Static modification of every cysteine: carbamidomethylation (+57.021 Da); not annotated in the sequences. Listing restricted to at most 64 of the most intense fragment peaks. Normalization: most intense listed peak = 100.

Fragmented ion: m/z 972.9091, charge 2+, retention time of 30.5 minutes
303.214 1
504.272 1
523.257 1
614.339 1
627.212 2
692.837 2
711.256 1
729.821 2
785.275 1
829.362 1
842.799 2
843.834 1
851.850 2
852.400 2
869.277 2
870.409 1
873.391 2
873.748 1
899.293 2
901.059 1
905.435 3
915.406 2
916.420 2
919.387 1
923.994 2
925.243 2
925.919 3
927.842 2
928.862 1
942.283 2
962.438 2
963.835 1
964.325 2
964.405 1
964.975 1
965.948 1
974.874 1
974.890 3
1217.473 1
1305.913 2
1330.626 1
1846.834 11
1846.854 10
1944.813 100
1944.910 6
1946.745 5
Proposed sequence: LFQQIY(+79.97)S(+79.97)DGSDEVKR (prob. 0.80) / LFQQIY(+79.97)SDGS(+79.97)DEVKR (prob. 0.05)
The fragments leave the site open.
Protein's organism: Homo sapiens
Observed mass: 1943.804 Da
Assigned peaks, assuming the first: 303.214 (y2), 905.435 (y8), 873.391 (b6), 1217.473 (y10-98), 729.821 (y12-98^2+), 964.405 (precursor-17^2+), 1944.813 (precursor)

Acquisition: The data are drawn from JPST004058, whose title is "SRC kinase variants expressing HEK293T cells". The sample comes from Homo sapiens. The sample: strain: HEK293T; material: cell lysate; extract: TiO2 phosphopeptide enrichment. Protease used: trypsin.